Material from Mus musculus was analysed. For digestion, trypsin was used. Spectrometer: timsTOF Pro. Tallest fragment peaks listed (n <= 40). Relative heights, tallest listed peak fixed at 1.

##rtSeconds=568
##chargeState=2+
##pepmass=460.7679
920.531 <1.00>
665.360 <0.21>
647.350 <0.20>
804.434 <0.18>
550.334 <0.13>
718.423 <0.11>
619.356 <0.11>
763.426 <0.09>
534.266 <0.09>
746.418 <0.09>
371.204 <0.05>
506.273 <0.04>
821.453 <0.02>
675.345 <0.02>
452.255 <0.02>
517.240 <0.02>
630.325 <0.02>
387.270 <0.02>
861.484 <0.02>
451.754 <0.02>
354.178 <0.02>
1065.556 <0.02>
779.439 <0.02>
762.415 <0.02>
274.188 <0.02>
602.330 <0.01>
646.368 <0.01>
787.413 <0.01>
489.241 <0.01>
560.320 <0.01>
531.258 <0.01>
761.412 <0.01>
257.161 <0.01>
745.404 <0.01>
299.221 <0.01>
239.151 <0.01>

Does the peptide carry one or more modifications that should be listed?
No, none.

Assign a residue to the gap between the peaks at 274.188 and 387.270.
The match is leucine or isoleucine (L/I): gap 113.082, residue mass 113.084.

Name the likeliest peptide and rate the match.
{"VRDYLVR": 0.99}

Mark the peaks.
y2 (274.188); y3 (387.270); y4 (550.334); y5 (665.360); b3 (371.204); b4 (534.266); b5 (647.350); b6 (746.418); y2-17 (257.161); y6-17 (804.434); b2-17 (239.151); b3-17 (354.178); b4-17 (517.240); b5-17 (630.325); a4 (506.273); a5 (619.356); a6 (718.423); precursor-17^2+ (452.255); precursor (920.531)

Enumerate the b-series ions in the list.
b3, b4, b5 and b6.

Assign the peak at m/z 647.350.
What appears at m/z 647.350 is b5, namely the first 5 residues (VRDYL), charge 1+.